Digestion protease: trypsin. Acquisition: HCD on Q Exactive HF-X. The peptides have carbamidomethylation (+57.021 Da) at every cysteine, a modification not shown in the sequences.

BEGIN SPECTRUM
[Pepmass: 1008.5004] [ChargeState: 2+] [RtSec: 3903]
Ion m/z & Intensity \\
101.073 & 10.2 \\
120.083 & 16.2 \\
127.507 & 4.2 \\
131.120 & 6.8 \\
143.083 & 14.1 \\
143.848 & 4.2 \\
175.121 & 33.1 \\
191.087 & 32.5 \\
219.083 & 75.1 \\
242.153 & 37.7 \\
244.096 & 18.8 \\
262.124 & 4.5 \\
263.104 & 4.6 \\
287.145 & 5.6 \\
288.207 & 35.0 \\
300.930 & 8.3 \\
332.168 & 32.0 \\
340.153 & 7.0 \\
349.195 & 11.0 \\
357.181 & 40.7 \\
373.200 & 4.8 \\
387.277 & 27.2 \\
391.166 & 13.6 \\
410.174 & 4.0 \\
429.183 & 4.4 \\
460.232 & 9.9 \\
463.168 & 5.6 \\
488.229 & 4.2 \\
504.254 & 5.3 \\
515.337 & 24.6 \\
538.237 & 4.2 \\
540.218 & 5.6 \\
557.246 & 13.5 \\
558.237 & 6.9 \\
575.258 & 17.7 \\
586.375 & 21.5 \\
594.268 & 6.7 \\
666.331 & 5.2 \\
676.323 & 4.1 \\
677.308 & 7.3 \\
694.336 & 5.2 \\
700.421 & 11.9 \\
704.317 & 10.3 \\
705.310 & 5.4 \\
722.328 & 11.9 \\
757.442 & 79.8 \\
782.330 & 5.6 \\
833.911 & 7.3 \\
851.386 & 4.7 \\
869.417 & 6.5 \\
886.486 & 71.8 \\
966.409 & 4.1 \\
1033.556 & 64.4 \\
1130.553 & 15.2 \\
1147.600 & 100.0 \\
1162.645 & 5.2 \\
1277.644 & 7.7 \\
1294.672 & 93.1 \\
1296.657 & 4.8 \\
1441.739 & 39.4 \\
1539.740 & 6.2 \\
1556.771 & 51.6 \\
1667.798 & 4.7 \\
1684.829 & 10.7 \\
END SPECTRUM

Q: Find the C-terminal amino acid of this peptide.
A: Residue: arginine (R).

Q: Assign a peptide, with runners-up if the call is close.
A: SMLQDFFNFEGNAQVLR
Est. probability: 0.99
Alternatives: none found

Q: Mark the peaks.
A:
101.073 imm Q
120.083 imm F
175.121 y1+
191.087 a2+
219.083 b2+
242.153 int(LQ)
244.096 int(QD)
262.124 int(FN)
263.104 int(DF)
288.207 y2+
332.168 b3+
357.181 int(LQD)
387.277 y3+
391.166 int(QDF)
410.174 int(DFF)
460.232 b4+
504.254 int(LQDF)
515.337 y4+
538.237 int(QDFF)
557.246 b5-H2O+
575.258 b5+
586.375 y5+
694.336 a6+
700.421 y6+
704.317 b6-H2O+
722.328 b6+
757.442 y7+
833.911 y14-H2O++
851.386 b7-H2O+
886.486 y8+
966.409 b8-NH3+
1033.556 y9+
1147.600 y10+
1277.644 y11-NH3+
1294.672 y11+
1441.739 y12+
1539.740 y13-NH3+
1556.771 y13+
1667.798 y14-NH3+
1684.829 y14+

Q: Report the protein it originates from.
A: Deoxyguanosinetriphosphate triphosphohydrolase (RAK27_15375, A0AAW9K611, Carnobacterium maltaromaticum), residues 153 to 169.

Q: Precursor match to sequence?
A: Theoretical m/z 1008.4858; mass error +14.5 ppm.

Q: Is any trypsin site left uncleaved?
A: None present.

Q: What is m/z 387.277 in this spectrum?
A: mz=387.277; ion=y3+; description=the last 3 residues (VLR), charge 1+